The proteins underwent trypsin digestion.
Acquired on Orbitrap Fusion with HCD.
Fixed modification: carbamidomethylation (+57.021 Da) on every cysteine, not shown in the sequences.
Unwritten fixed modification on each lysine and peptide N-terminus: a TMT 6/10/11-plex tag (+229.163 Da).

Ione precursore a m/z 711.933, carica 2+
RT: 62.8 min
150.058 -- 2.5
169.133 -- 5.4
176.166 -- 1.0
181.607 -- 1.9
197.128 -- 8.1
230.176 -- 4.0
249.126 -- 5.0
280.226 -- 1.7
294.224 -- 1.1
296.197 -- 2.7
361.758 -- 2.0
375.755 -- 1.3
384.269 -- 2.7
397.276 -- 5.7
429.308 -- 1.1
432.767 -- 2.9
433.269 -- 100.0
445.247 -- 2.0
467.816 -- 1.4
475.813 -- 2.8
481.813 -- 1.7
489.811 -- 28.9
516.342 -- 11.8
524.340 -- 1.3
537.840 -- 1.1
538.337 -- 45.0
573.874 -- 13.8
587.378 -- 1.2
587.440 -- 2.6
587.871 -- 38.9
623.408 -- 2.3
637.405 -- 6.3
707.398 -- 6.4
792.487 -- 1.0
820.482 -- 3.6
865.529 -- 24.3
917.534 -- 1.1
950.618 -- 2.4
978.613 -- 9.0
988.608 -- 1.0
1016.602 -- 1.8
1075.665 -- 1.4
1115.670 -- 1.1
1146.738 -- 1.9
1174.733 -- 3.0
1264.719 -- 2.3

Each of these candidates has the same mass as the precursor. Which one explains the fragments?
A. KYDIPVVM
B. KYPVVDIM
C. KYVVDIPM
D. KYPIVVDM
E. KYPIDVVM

Candidate A.

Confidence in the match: 98%
Ions assigned:
| m/z | ion |
|---|---|
| 150.058 | y1+ |
| 249.126 | y2+ |
| 445.247 | y4+ |
| 587.440 | b1+ |
| 865.529 | b3+ |
| 978.613 | b4+ |
| 489.811 | b4++ |
| 1075.665 | b5+ |
| 538.337 | b5++ |
| 1174.733 | b6+ |
| 587.871 | b6++ |
| 637.405 | b7++ |
| 950.618 | a4+ |
| 1146.738 | a6+ |
| 169.133 | internal PV-CO |
| 197.128 | internal PV |